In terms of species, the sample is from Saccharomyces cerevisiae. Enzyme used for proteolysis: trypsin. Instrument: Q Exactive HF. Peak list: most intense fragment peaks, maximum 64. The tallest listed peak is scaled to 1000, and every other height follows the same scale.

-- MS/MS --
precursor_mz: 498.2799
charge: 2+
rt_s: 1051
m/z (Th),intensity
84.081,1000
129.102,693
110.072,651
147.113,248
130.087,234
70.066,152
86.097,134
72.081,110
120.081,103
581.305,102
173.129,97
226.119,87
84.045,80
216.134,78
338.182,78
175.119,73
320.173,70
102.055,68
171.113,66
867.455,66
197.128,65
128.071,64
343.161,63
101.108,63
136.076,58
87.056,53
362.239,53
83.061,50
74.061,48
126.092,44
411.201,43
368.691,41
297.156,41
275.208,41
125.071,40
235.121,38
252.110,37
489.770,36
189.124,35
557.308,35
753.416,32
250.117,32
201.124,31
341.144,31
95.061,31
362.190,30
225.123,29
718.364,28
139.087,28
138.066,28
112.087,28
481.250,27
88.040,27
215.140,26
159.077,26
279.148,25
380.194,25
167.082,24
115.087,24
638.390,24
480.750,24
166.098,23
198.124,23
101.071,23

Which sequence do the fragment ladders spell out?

Converting the precursor at m/z 498.2799 (2+) to neutral mass gives 994.545 Da.

y ions in order from the C-terminus, measured from water plus a proton (19.018):
y1 147.113: +128.095 = K
y2 275.208: +128.095 = K
y3 362.239: +87.031 = S
y5 638.390: +276.151 = possibly L/I + Y (order not shown)
y6 753.416: +115.026 = D
y7 867.455: +114.039 = N
Final y -> MH+: 128.10 = K

Partial sequence: KND<276.151>SKK.

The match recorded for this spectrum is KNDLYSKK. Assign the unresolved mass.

276.151 = LY (calculated 276.147)
The peptide's calculated mass is 994.545 Da.

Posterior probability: 99%
Interpreted peaks: 147.11 [y1], 275.21 [y2], 362.24 [y3], 638.39 [y5], 753.42 [y6], 867.46 [y7], 129.10 [y1-H2O], 130.09 [y1-NH3], 226.12 [b2-NH3], 341.14 [b3-NH3], 101.11 [a1], 489.77 [prec-NH3++], 84.08 [immonium K-NH3], 86.10 [immonium L/I], 87.06 [immonium N], 88.04 [immonium D], 136.08 [immonium Y]